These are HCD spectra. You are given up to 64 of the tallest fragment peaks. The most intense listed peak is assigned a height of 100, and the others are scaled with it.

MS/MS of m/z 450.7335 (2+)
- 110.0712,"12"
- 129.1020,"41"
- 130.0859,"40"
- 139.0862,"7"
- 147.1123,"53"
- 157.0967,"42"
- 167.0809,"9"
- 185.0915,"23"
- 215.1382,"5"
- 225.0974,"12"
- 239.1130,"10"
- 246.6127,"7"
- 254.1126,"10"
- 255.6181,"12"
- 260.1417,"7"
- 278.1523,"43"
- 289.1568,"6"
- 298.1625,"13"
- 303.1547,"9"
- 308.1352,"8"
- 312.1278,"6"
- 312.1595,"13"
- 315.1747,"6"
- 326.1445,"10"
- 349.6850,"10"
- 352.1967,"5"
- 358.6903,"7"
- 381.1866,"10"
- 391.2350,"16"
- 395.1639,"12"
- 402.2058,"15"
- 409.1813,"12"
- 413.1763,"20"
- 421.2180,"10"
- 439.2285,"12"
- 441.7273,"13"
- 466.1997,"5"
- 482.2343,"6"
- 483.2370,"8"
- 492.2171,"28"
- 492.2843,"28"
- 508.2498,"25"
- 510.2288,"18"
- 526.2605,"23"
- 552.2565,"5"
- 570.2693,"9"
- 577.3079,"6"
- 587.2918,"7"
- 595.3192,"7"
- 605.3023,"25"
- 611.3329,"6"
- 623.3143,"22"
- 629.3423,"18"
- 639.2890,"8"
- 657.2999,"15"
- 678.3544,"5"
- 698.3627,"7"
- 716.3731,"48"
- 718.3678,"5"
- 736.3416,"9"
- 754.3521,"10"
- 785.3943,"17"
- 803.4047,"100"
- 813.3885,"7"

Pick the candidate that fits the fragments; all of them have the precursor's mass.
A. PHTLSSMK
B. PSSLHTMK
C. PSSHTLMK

C; PSSHTLMK. Count of matched b and y ions: 7 for A, 12 for B and 17 for C.

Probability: 0.99
Marked peaks: 110.0712 imm. H, 129.1020 y1-H2O, 130.0859 y1-NH3, 147.1123 y1, 157.0967 a2, 167.0809 b2-H2O, 185.0915 b2, 215.1382 int TL, 225.0974 int SH, 239.1130 int HT, 246.6127 b5-H2O(2+), 254.1126 b3-H2O, 255.6181 b5(2+), 260.1417 y2-H2O, 278.1523 y2, 303.1547 b6-H2O(2+), 308.1352 int SHT-H2O, 312.1278 int SSH, 312.1595 b6(2+), 315.1747 y5(2+), 326.1445 int SHT, 349.6850 y6-H2O(2+), 352.1967 int HTL, 358.6903 y6(2+), 381.1866 a4, 391.2350 y3, 402.2058 y7(2+), 409.1813 b4, 413.1763 int SSHT, 439.2285 int SHTL, 441.7273 p-H2O(2+), 482.2343 a5, 483.2370 int HTLM, 492.2171 b5-H2O, 492.2843 y4, 510.2288 b5, 595.3192 a6, 605.3023 b6-H2O, 611.3329 y5-H2O, 623.3143 b6, 629.3423 y5, 698.3627 y6-H2O, 716.3731 y6, 736.3416 b7-H2O, 754.3521 b7, 785.3943 y7-H2O, 803.4047 y7